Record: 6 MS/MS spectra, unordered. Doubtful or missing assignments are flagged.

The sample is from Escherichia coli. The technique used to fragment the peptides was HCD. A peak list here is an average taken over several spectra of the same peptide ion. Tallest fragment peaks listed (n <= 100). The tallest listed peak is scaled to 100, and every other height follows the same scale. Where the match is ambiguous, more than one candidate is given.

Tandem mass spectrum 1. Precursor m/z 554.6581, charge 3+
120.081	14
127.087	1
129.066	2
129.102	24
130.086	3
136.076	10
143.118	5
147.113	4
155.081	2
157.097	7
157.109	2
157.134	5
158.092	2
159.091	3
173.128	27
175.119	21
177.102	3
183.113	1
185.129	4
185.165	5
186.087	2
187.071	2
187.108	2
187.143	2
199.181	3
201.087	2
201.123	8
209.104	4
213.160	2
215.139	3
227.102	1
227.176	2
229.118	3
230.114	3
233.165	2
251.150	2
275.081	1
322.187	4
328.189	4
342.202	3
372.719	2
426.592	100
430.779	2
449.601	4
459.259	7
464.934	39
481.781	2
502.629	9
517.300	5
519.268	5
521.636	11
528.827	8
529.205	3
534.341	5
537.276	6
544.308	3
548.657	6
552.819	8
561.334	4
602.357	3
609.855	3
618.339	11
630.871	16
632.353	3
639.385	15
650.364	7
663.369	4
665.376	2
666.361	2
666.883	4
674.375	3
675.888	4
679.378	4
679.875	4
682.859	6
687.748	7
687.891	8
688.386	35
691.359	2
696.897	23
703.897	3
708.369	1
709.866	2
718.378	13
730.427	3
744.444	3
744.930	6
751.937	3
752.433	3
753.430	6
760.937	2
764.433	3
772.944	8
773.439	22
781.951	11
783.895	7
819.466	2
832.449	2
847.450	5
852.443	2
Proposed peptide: VGIN(deam)GFGRIGRIVFR (0.99)
Modified residues: deamidation on N4
Chemical formula: C76H124N24O18
Calculated monoisotopic mass: 1660.9525 Da
Annotated peaks: 175.12 -> y1 +R; 322.19 -> y2 +F; 534.34 -> y4 +IV; 430.78 -> y7²⁺ +IGR; 639.39 -> y11²⁺; 696.90 -> y12²⁺ +N(deam); 464.93 -> y12³⁺; 502.63 -> y13³⁺ +I; 781.95 -> y14²⁺ +G; 521.64 -> y14³⁺; 157.10 -> b2 +VG; 157.11 -> y1-H2O; 158.09 -> y1-NH3; 528.83 -> y9-NH3²⁺; 602.36 -> y10-NH3²⁺; 630.87 -> y11-NH3²⁺; 688.39 -> y12-NH3²⁺; 744.93 -> y13-NH3²⁺; 773.44 -> y14-NH3²⁺; 129.10 -> a2; 548.66 -> precursor-H2O³⁺; 120.08 -> immonium F

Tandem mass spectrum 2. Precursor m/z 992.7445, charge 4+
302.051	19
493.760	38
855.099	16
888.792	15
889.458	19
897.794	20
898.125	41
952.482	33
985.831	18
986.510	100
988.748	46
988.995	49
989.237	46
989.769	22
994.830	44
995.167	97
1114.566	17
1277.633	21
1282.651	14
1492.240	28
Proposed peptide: VHRVNHAPANAQEHEVARPSPQHQYQPPYASAQPR (0.60)
Annotated peaks: 889.46 -> y8; 986.51 -> y9 +P; 493.76 -> y9²⁺; 1114.57 -> y10 +Q; 1277.63 -> y11 +Y; 855.10 -> b23³⁺; 897.79 -> b24³⁺ +Q; 994.83 -> b26³⁺ +YQ; 898.13 -> b24³⁺ iso1; 995.17 -> b26³⁺ iso1

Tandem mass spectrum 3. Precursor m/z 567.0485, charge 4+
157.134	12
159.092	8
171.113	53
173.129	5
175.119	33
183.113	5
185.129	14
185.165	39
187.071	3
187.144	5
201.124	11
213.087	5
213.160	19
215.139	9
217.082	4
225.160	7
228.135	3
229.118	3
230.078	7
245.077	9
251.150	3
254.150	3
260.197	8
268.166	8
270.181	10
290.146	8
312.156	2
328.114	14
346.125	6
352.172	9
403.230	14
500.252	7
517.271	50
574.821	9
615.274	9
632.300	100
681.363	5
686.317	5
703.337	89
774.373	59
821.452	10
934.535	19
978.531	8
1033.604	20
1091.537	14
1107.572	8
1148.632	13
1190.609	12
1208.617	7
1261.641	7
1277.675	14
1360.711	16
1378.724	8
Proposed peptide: VAVTELAHIVDETLAAN(deam)NLDR (0.90) / VAVTELAHIVDETLAANN(deam)LDR (0.10)
The peaks do not settle the modification site.
Modified residues: deamidation on N17
Chemical formula: C97H161N27O35
Calculated monoisotopic mass: 2264.1648 Da
Annotated peaks under the best match: 175.12 -> y1 +R; 290.15 -> y2 +D; 403.23 -> y3 +L; 517.27 -> y4 +N; 632.30 -> y5 +N(deam); 703.34 -> y6 +A; 352.17 -> y6²⁺; 774.37 -> y7 +A; 171.11 -> b2 +VA; 270.18 -> b3 +V; 821.45 -> b8; 934.54 -> b9 +I; 1033.60 -> b10 +V; 1148.63 -> b11 +D; 574.82 -> b11²⁺; 1277.68 -> b12 +E; 1378.72 -> b13 +T; 615.27 -> y5-NH3; 686.32 -> y6-NH3; 1360.71 -> b13-H2O; 157.13 -> internal LA-CO; 173.13 -> internal VT-CO; 183.11 -> internal VT-H2O; 185.13 -> internal LA; 185.17 -> internal IV-CO; 187.07 -> internal AN(deam); 187.14 -> internal TL-CO; 201.12 -> internal VT; 213.16 -> internal IV; 215.14 -> internal TL; 217.08 -> internal DE-CO; 228.14 -> internal NL; 229.12 -> internal LD; 230.08 -> internal N(deam)N; 245.08 -> internal DE; 251.15 -> internal HI; 328.11 -> internal DET-H2O; 346.13 -> internal DET

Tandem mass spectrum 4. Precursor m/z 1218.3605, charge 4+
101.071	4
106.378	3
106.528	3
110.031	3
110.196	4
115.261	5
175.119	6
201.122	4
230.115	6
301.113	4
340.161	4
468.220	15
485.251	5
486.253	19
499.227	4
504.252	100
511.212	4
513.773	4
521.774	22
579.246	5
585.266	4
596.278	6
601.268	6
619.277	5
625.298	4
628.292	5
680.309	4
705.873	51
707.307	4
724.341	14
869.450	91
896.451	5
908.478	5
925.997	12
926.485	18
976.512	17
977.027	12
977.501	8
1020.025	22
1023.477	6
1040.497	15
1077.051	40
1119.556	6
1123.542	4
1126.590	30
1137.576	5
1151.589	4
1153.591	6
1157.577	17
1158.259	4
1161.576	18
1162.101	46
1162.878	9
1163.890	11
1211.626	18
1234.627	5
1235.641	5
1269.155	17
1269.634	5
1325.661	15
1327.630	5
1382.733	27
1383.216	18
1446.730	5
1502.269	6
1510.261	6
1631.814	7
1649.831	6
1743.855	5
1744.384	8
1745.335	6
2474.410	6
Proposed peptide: VEVQGDLNNALTQPQNQQQLN(deam)N(deam)VAVNSTLPTEPATVAPVRN(deam)GNASR (0.40) / VEVQGDLNNALTQPQN(deam)QQQLNN(deam)VAVNSTLPTEPATVAPVRN(deam)GNASR (0.30) / VEVQGDLNNALTQPQN(deam)QQQLN(deam)NVAVNSTLPTEPATVAPVRN(deam)GNASR (0.05)
The peaks do not settle the modification site.
Annotated peaks under the best match: 175.12 -> y1 +R; 504.25 -> y5; 619.28 -> y6 +N(deam); 486.25 -> y9²⁺ +PVR; 521.77 -> y10²⁺ +A; 705.87 -> y14²⁺; 869.45 -> y17²⁺ +PTE; 926.00 -> y18²⁺ +L; 976.51 -> y19²⁺ +T; 1020.03 -> y20²⁺ +S; 1077.05 -> y21²⁺ +N; 1126.59 -> y22²⁺ +V; 1162.10 -> y23²⁺ +A; 1211.63 -> y24²⁺ +V; 1269.16 -> y25²⁺ +N(deam); 1383.22 -> y27²⁺ +LN(deam); 628.29 -> b6; 1040.50 -> b10; 1153.59 -> b11 +L; 601.27 -> y6-H2O; 1502.27 -> y29-H2O²⁺; 724.34 -> b7-NH3; 1023.48 -> b10-NH3; 201.12 -> a2; 230.12 -> internal TQ; 301.11 -> internal QGD; 340.16 -> internal PQN; 468.22 -> internal QPQN; 499.23 -> internal QNQQ; 596.28 -> internal PQNQQ; 101.07 -> immonium Q; 926.49 -> y18²⁺ iso1; 977.03 -> y19²⁺ iso1

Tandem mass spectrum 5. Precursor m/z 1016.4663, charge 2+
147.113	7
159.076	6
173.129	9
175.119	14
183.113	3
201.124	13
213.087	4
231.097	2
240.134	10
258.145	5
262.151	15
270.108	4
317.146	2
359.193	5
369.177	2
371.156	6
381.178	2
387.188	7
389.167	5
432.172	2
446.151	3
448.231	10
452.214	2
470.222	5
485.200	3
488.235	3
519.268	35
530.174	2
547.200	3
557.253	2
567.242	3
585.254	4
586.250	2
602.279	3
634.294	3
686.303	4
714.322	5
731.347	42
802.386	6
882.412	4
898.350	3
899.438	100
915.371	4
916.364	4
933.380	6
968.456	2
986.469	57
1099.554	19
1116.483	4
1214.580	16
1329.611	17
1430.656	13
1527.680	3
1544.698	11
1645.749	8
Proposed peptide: VTGETNTDDLSPAPDAWSR (0.99)
Modified residues: none
Chemical formula: C85H130N24O34
Calculated monoisotopic mass: 2030.9181 Da
Annotated peaks: 175.12 -> y1 +R; 262.15 -> y2 +S; 448.23 -> y3 +W; 519.27 -> y4 +A; 634.29 -> y5 +D; 731.35 -> y6 +P; 802.39 -> y7 +A; 899.44 -> y8 +P; 986.47 -> y9 +S; 1099.55 -> y10 +L; 1214.58 -> y11 +D; 1329.61 -> y12 +D; 1430.66 -> y13 +T; 1544.70 -> y14 +N; 1645.75 -> y15 +T; 201.12 -> b2 +VT; 258.15 -> b3 +G; 387.19 -> b4 +E; 488.24 -> b5 +T; 602.28 -> b6 +N; 933.38 -> b9 +TDD; 714.32 -> y6-NH3; 882.41 -> y8-NH3; 968.46 -> y9-H2O; 1527.68 -> y14-NH3; 183.11 -> b2-H2O; 240.13 -> b3-H2O; 369.18 -> b4-H2O; 470.22 -> b5-H2O; 585.25 -> b6-NH3; 686.30 -> b7-NH3; 915.37 -> b9-H2O; 173.13 -> a2; 359.19 -> a4; 159.08 -> internal TG; 213.09 -> internal PD; 231.10 -> internal ET; 317.15 -> internal TNT; 381.18 -> internal PAPD; 389.17 -> internal TGET; 432.17 -> internal TNTD; 446.15 -> internal NTDD; 452.21 -> internal PAPDA; 586.25 -> b6-NH3 iso1; 916.36 -> b9-H2O iso1

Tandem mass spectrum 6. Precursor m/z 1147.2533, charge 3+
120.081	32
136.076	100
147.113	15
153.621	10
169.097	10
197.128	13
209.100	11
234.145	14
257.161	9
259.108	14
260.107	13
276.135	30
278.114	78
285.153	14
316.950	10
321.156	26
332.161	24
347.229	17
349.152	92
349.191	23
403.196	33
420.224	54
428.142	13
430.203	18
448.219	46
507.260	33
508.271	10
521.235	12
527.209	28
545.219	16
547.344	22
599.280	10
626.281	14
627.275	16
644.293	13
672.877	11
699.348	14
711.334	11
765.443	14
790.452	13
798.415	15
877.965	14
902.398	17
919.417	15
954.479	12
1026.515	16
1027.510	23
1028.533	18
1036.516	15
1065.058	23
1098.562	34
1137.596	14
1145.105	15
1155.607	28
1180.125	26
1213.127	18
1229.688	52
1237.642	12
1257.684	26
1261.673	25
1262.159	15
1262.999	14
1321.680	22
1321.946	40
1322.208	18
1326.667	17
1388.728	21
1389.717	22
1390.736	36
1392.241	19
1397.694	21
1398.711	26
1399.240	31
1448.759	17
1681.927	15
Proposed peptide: VDDNTVQFVLTRPEAPFLADLAM(ox)DFASILSK (0.90)
Modified residues: oxidation on M23
Chemical formula: C155H243N37O49S
Calculated monoisotopic mass: 3438.7381 Da
Annotated peaks: 147.11 -> y1 +K; 234.15 -> y2 +S; 347.23 -> y3 +L; 547.34 -> y5 +SI; 765.44 -> y7 +FA; 1027.51 -> y9 +M(ox)D; 1098.56 -> y10 +A; 1326.67 -> y12 +DL; 1397.69 -> y13 +A; 699.35 -> y13²⁺; 877.97 -> y16²⁺ +PFL; 1026.52 -> y19²⁺ +PEA; 1398.71 -> y25²⁺; 545.22 -> b5; 644.29 -> b6 +V; 919.42 -> b8 +QF; 1388.73 -> b12; 1389.72 -> y25-H2O²⁺; 527.21 -> b5-H2O; 626.28 -> b6-H2O; 627.28 -> b6-NH3; 902.40 -> b8-NH3; 332.16 -> internal LAM(ox); 120.08 -> immonium F